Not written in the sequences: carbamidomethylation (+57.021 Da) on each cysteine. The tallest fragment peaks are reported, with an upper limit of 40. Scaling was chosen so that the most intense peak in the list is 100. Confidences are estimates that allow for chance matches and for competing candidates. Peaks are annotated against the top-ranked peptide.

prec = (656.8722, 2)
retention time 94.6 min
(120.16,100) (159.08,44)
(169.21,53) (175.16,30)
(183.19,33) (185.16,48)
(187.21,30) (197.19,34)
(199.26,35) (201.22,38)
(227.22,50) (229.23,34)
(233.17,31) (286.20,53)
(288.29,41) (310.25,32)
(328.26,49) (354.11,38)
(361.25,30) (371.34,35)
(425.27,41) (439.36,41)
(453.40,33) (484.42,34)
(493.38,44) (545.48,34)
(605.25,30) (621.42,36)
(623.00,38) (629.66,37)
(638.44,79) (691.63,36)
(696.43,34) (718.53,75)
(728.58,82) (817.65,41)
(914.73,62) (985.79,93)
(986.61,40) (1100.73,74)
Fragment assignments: 175.16: y1; 288.29: y2; 629.66: y5; 728.58: y6; 914.73: y7; 985.79: y8; 493.38: y8^2+; 1100.73: y9; 328.26: b3; 310.25: b3-18; 159.08: Imm-W; 986.61: y8 isotope
Proposed peptide: LVDAWVQNVLR (0.99)
Formula: C60H97N17O16
Calculated mass: 1311.7299 Da
Cleavages seen: 7 of 10
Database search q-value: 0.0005
Protein match: ABC transporter, periplasmic substrate-binding protein, solute-binding family 1 (DR_0262, Q9RXP7)
Position in protein: 331-341
Taxon: Deinococcus radiodurans

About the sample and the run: Proteolysis was carried out with trypsin. Fragmented using HCD. Expect fragment mass errors of up to 0.5 m/z.